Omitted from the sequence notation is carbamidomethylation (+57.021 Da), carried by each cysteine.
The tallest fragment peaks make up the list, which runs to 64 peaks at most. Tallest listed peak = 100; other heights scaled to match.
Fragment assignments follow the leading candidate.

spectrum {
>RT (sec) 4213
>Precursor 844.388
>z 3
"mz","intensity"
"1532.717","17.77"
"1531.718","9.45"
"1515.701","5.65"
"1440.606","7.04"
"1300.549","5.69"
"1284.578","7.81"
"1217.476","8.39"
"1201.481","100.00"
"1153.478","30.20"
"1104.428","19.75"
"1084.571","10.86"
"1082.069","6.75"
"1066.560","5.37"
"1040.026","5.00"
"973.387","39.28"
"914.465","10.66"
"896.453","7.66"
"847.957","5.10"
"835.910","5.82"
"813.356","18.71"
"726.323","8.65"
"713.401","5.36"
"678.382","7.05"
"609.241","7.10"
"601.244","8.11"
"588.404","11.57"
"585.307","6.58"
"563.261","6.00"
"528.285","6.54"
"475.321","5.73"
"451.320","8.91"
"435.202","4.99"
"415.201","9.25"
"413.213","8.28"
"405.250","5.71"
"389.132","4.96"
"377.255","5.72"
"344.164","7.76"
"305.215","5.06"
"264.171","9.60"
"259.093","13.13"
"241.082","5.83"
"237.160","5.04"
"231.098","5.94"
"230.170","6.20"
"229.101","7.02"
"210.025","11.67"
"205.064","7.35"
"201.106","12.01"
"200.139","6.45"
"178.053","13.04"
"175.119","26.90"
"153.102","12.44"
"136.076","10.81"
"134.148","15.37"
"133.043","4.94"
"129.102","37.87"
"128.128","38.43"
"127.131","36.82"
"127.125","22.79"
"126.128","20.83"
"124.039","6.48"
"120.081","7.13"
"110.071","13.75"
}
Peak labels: y1+ +R (175.119), y3+ +ME (435.202), y4+ +Q (563.261), y5+ +Y (726.323), y6+ +S (813.356), y7+ +C (973.387), y8+ +M (1104.428), y9+ +P (1201.481), y9++ (601.244), y10+ +V (1300.549), b2+ +EE (259.093), b8+ (914.465), b10+ +LG (1084.571), y12-CH4SO+ (1440.606), b2-H2O+ (241.082), b6-H2O+ (678.382), b7-H2O++ (413.213), b8-H2O+ (896.453), b10-H2O+ (1066.560), a2+ (231.098), int(PVM[Oxidation]) (344.164), int(PMC) (389.132), int(PVM[Oxidation]A) (415.201), int(PVM[Oxidation]AL) (528.285), int(PVM[Oxidation]ALG) (585.307), immonium C(cam) (133.043), immonium Y (136.076)
Top candidate: EEIKPVM[Oxidation]ALGM[Oxidation]VPMCSYQMER
P(correct): 0.99
PTMs: oxidation on M7 and oxidation on M11
Calculated monoisotopic mass: 2530.1398 Da
Bond coverage: 12 of 20
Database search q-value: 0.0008
Protein's organism: Mus musculus
Measured neutral mass: 2530.142 Da
Order not shown by the fragments: I3-A8, L9-G10, M19-E20

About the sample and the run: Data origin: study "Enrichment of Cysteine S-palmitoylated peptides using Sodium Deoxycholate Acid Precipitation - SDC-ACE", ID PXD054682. The study's record names Acyrthosiphon pisum and Mus musculus. Conditions of this sample: material: tissue membrane protein fraction (pooled TMT mix of six tissues); tmt channels: kidney, heart, brain, liver, brown adipose tissue, white adipose tissue (2 replicates each), tissue mixture; extract: SDC-ACE enriched de-palmitoylated peptides; method: TMTpro labelling, high pH RP fractionation, Orbitrap Exploris 480, HCD; fraction: high pH fraction 02. Digestion: trypsin. Fragmentation by HCD.